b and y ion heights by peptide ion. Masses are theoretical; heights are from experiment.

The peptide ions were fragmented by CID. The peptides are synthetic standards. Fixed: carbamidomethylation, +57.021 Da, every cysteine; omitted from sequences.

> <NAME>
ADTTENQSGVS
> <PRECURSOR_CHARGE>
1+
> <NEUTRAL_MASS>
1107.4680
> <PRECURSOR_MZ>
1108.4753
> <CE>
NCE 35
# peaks
477.230 / 2 y5
591.273 / 4 y6
632.252 / 2 b6
760.311 / 9 b7
821.364 / 2 y8
847.343 / 13 b8
904.364 / 7 b9
922.411 / 2 y9
1003.433 / 100 b10
1037.438 / 1 y10
END

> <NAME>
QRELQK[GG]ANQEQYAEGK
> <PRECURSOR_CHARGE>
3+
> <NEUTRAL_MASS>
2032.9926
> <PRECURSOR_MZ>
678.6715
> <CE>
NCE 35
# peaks
204.134 / 26 y2
285.167 / 8 b2
328.180 / 2 b5++
333.177 / 25 y3
404.214 / 40 y4
412.693 / 6 y7++
414.210 / 7 b3
449.249 / 16 b6++
476.722 / 12 y8++
484.767 / 26 b7++
527.294 / 29 b4
533.744 / 45 y9++
541.789 / 28 b8++
567.277 / 58 y5
569.262 / 11 y10++
605.818 / 36 b9++
655.352 / 100 b5
670.339 / 15 b10++
690.331 / 18 y11++
695.336 / 46 y6
734.369 / 23 b11++
754.360 / 5 y12++
810.902 / 4 y13++
815.900 / 20 b12++
824.378 / 99 y7
851.419 / 31 b13++
875.424 / 9 y14++
897.490 / 18 b6
915.940 / 86 b14++
944.451 / 11 b15++
952.437 / 52 y8
953.474 / 23 y15++
968.527 / 20 b7
1066.480 / 74 y9
1082.570 / 6 b8
1137.517 / 25 y10
1210.629 / 2 b9
1379.655 / 2 y11
END

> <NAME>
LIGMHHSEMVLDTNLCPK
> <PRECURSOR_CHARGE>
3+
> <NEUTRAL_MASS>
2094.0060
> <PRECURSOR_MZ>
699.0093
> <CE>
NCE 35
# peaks
227.175 / 2 b2
244.166 / 6 y2
276.652 / 1 b5++
284.197 / 2 b3
366.689 / 2 y6++
388.697 / 2 b7++
404.196 / 16 y3
415.237 / 2 b4
424.203 / 4 y7++
453.219 / 6 b8++
480.745 / 9 y8++
517.280 / 9 y4
518.739 / 26 b9++
530.279 / 2 y9++
552.296 / 4 b5
568.273 / 100 b10++
595.799 / 3 y10++
624.815 / 63 b11++
631.323 / 11 y5
660.320 / 5 y11++
682.328 / 40 b12++
689.355 / 29 b6
732.371 / 24 y6
772.366 / 3 y13++
776.387 / 2 b7
789.874 / 7 b14++
840.895 / 4 y14++
846.416 / 24 b15++
847.398 / 62 y7
905.430 / 4 b8
906.416 / 3 y15++
926.431 / 42 b16++
934.926 / 40 y16++
960.482 / 35 y8
974.958 / 2 b17++
991.468 / 3 y17++
1036.470 / 6 b9
1059.550 / 6 y9
1135.539 / 14 b10
1190.591 / 1 y10
1248.623 / 3 b11
END

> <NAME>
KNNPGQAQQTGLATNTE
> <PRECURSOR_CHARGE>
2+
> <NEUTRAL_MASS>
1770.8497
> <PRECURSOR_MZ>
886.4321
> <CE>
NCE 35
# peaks
249.108 / 1 y2
357.188 / 17 b3
363.151 / 6 y3
419.712 / 1 b8++
454.241 / 3 b4
464.199 / 13 y4
483.741 / 1 b9++
511.262 / 5 b5
535.236 / 21 y5
619.318 / 3 b12++
639.321 / 31 b6
648.320 / 6 y6
654.836 / 10 b13++
705.341 / 33 y7
710.358 / 27 b7
762.382 / 30 b15++
806.389 / 32 y8
812.906 / 100 b16++
838.417 / 51 b8
934.448 / 19 y9
966.475 / 34 b9
1062.506 / 20 y10
1067.523 / 37 b10
1124.544 / 12 b11
1133.543 / 23 y11
1237.628 / 72 b12
1261.602 / 6 y12
1308.666 / 69 b13
1318.623 / 3 y13
1409.713 / 27 b14
1415.676 / 50 y14
1523.756 / 1 b15
1529.719 / 5 y15
END

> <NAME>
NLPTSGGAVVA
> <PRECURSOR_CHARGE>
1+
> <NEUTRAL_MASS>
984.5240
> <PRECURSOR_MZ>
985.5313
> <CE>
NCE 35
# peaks
473.272 / 1 y6
560.304 / 2 y7
570.288 / 11 b6
627.310 / 2 b7
698.347 / 13 b8
758.404 / 62 y9
797.415 / 66 b9
871.488 / 3 y10
896.484 / 100 b10
END

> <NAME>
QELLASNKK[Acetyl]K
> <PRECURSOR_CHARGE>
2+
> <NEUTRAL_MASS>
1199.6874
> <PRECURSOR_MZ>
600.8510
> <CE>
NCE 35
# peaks
258.108 / 27 b2
317.218 / 27 y2
359.216 / 9 y6++
371.193 / 29 b3
415.758 / 24 y7++
445.313 / 10 y3
472.300 / 40 y8++
484.277 / 9 b4
527.798 / 19 b9++
536.822 / 86 y9++
555.314 / 11 b5
559.356 / 23 y4
642.346 / 8 b6
646.388 / 63 y5
717.425 / 100 y6
756.389 / 3 b7
830.509 / 48 y7
884.484 / 12 b8
943.594 / 58 y8
1054.589 / 59 b9
1072.636 / 13 y9
END

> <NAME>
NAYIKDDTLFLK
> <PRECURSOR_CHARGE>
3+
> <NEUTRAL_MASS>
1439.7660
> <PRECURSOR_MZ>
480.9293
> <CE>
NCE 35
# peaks
147.113 / 7 y1
186.087 / 2 b2
204.136 / 2 y3++
260.197 / 14 y2
260.678 / 15 y4++
295.668 / 31 b5++
311.202 / 12 y5++
349.151 / 9 b3
353.182 / 37 b6++
368.716 / 10 y6++
407.265 / 81 y3
410.695 / 33 b7++
426.229 / 15 y7++
461.219 / 100 b8++
462.235 / 48 b4
490.277 / 6 y8++
517.761 / 29 b9++
520.349 / 70 y4
590.330 / 19 b5
591.295 / 26 b10++
621.397 / 57 y5
628.350 / 22 y10++
647.838 / 20 b11++
663.869 / 31 y11++
705.357 / 10 b6
736.424 / 22 y6
820.384 / 7 b7
851.451 / 24 y7
921.431 / 6 b8
END

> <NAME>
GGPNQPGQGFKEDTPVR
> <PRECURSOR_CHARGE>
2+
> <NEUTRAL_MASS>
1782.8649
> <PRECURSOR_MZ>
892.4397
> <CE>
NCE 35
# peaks
326.146 / 1 b4
371.240 / 7 y3
454.204 / 8 b5
472.288 / 49 y4
587.315 / 8 y5
588.804 / 2 y10++
608.279 / 2 b7
617.315 / 2 y11++
665.841 / 14 y12++
716.357 / 11 y6
729.870 / 1 y13++
736.337 / 5 b8
786.892 / 1 y14++
793.359 / 2 b9
835.418 / 34 y15++
844.452 / 10 y7
863.929 / 3 y16++
940.427 / 3 b10
991.521 / 5 y8
1048.542 / 25 y9
1068.522 / 3 b11
1176.601 / 3 y10
1197.565 / 4 b12
1233.622 / 8 y11
1312.592 / 51 b13
1330.675 / 100 y12
1413.639 / 5 b14
1458.734 / 1 y13
1572.776 / 3 y14
1609.760 / 3 b16
END

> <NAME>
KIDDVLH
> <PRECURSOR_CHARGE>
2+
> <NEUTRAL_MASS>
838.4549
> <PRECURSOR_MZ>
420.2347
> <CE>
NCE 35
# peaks
156.077 / 92 y1
242.186 / 8 b2
269.161 / 15 y2
357.213 / 10 b3
368.229 / 31 y3
472.240 / 28 b4
483.256 / 18 y4
571.309 / 8 b5
598.283 / 90 y5
684.393 / 82 b6
711.367 / 100 y6
END

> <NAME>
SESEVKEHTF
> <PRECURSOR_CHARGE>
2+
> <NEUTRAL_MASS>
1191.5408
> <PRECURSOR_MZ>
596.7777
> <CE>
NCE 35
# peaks
217.082 / 26 b2
267.134 / 26 y2
304.114 / 7 b3
380.703 / 4 y6++
404.193 / 7 y3
433.157 / 11 b4
463.714 / 22 b8++
488.740 / 89 y8++
514.238 / 100 b9++
532.225 / 11 b5
533.235 / 11 y4
661.330 / 33 y5
760.399 / 26 y6
789.362 / 7 b7
889.441 / 11 y7
926.421 / 37 b8
976.473 / 30 y8
END

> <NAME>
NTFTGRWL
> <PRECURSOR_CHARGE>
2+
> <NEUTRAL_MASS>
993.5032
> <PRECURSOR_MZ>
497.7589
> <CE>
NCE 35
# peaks
216.098 / 45 b2
318.181 / 9 y2
339.172 / 2 b6++
363.166 / 33 b3
390.214 / 19 y6++
432.212 / 22 b7++
440.737 / 12 y7++
464.214 / 25 b4
474.282 / 12 y3
531.304 / 42 y4
632.352 / 91 y5
677.337 / 12 b6
779.420 / 100 y6
863.416 / 6 b7
END

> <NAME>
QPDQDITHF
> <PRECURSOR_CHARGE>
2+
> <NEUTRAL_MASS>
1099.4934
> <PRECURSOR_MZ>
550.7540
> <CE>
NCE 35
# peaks
166.086 / 19 y1
226.119 / 8 b2
303.145 / 15 y2
316.656 / 13 y5++
341.146 / 7 b3
380.685 / 2 y6++
404.193 / 77 y3
438.198 / 18 y7++
468.215 / 100 b8++
469.204 / 14 b4
486.725 / 4 y8++
517.277 / 32 y4
584.231 / 1 b5
632.304 / 28 y5
697.315 / 1 b6
760.362 / 5 y6
798.363 / 1 b7
875.389 / 5 y7
935.422 / 15 b8
END